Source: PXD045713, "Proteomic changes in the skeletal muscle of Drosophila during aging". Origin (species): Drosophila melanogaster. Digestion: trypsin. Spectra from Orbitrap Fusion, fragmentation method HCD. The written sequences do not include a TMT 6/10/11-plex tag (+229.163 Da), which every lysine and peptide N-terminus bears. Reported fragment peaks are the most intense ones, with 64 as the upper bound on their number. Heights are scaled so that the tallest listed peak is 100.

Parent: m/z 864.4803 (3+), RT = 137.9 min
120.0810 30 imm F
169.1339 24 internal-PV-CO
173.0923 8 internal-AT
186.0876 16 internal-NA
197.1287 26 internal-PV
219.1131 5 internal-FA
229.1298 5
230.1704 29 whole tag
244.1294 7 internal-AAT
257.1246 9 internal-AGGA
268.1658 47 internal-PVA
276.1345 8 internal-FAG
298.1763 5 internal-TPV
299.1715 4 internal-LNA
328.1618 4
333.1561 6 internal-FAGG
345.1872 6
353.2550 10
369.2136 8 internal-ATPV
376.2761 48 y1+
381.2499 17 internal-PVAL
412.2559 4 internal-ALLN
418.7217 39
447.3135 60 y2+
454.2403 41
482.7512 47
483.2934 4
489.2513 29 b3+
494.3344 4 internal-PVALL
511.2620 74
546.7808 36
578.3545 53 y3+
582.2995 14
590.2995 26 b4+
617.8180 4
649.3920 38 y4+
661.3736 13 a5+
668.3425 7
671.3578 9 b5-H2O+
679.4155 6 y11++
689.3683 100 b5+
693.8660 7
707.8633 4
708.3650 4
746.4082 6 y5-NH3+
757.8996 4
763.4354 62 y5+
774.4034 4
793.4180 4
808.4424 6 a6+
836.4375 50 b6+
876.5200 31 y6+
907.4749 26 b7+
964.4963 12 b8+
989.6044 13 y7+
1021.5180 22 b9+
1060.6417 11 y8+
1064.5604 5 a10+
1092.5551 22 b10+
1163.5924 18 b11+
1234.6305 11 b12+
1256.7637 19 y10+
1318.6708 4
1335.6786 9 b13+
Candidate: SGDTVFAGGAAATPVALLNAMAK (confidence 0.99)
Modifications: only the fixed ones | Calculated monoisotopic mass: 2590.4195 Da | From protein: GM14349p (anon-WO0153538.36, Q9VAC1) | Residues: 60-82 | Species: Drosophila melanogaster | Observed mass: 2590.419 Da